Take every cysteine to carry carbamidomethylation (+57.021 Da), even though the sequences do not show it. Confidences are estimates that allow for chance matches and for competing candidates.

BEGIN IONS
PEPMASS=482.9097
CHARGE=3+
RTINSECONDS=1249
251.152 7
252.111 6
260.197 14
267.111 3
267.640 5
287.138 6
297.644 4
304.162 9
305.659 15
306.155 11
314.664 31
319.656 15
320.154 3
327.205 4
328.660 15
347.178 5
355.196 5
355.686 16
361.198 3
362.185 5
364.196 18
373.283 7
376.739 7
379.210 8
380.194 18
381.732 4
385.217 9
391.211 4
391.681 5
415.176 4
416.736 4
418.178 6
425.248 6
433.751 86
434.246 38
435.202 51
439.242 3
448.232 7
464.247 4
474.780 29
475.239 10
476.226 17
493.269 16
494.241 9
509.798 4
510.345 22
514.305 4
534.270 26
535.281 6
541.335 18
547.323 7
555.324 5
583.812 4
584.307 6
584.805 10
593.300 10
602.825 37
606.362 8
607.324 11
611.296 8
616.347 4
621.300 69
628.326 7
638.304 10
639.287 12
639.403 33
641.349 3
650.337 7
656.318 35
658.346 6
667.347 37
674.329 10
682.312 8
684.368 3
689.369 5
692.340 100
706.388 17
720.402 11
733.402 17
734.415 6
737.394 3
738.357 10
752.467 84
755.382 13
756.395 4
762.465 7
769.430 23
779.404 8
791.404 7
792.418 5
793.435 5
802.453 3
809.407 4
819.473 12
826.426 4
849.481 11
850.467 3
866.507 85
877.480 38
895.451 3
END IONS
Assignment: QLHNYVASVMER (very high)
Modifications: none
Elemental formula: C62H99N19O19S
Matched intensity: 31%
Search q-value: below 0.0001
Measured neutral mass: 1445.707 Da
Ion assignments: 267.640: y4 2+; 287.138: y2-NH3; 304.162: y2; 319.656: b5-H2O 2+; 328.660: b5 2+; 361.198: b3-H2O; 362.185: b3-NH3; 379.210: b3; 418.178: y3-NH3; 435.202: y3; 475.239: b4-H2O; 476.226: b4-NH3; 534.270: y4; 621.300: y5; 638.304: b5-H2O; 639.287: b5-NH3; 656.318: b5; 674.329: y6-H2O; 692.340: y6; 738.357: b6-NH3; 755.382: b6; 791.404: y7; 826.426: b7; 895.451: b8-H2O

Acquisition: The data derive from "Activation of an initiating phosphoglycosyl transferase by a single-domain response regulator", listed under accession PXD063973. Sample: Myxococcus xanthus DK 1622. Sample details: strain: DK1622 background; material: cells. The protease used was trypsin. Recorded with HCD fragmentation (instrument: Orbitrap Exploris 480).